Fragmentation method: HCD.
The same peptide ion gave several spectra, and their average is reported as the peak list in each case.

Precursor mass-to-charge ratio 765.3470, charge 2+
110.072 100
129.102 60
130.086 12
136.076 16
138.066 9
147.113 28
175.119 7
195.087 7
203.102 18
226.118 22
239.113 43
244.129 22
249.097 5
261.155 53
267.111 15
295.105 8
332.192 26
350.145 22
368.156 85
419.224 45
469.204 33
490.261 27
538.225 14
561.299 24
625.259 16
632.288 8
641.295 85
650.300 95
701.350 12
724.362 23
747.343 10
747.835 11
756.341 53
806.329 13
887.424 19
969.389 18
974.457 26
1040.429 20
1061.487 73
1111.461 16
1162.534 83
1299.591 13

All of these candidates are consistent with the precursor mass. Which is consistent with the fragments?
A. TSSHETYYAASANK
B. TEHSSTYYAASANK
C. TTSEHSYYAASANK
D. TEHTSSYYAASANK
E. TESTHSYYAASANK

D, which is TEHTSSYYAASANK.

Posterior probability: 99%
Annotation: 110.072: immonium H | 129.102: y1-H2O | 130.086: y1-NH3 | 136.076: immonium Y | 147.113: y1 | 203.102: a2 | 239.113: internal HT | 244.129: y2-NH3 | 249.097: internal EH-H2O | 261.155: y2 | 267.111: internal EH | 332.192: y3 | 350.145: b3-H2O | 368.156: b3 | 419.224: y4 | 469.204: b4 | 490.261: y5 | 538.225: b5-H2O | 561.299: y6 | 625.259: b6-H2O | 641.295: y12-H2O^2 | 650.300: y12^2 | 724.362: y7 | 756.341: precursor-H2O^2 | 806.329: b7 | 887.424: y8 | 969.389: b8 | 974.457: y9 | 1040.429: b9 | 1061.487: y10 | 1111.461: b10 | 1162.534: y11 | 1299.591: y12